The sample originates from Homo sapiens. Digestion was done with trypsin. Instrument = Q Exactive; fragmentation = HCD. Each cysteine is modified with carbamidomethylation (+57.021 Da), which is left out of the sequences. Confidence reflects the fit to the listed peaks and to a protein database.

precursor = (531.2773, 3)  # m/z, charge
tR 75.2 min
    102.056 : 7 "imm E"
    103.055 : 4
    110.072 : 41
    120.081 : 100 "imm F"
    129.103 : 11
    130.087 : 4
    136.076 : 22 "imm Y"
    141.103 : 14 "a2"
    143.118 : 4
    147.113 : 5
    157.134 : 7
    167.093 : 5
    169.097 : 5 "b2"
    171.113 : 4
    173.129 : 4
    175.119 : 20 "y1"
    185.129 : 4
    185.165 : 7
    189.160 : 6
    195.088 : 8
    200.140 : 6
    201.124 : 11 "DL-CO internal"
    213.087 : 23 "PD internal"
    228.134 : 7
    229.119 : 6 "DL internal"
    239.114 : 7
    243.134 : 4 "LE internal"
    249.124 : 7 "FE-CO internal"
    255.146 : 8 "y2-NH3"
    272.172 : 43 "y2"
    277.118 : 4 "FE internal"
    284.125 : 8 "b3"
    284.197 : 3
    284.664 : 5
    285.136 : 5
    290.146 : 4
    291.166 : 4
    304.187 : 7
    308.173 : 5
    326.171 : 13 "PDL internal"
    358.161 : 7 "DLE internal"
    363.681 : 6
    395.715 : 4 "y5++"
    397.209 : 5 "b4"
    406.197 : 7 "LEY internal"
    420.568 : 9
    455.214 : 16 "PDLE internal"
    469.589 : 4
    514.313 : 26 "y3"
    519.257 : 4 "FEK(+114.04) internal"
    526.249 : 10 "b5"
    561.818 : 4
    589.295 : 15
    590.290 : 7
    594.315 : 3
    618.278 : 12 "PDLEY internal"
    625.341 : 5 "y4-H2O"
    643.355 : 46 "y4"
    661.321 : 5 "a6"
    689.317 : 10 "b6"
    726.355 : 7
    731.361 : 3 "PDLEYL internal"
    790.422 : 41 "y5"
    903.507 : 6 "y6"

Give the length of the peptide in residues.
12 residues.

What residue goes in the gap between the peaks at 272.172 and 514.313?
The residue matching the gap of 242.141 is lysine (K) with a diglycine remnant of ubiquitin, residue mass 242.138.

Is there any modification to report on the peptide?
Modified: yes (a diglycine remnant of ubiquitin on K10).

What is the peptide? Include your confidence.
APDLEYLFEK(+114.04)PR [very strong, 99%]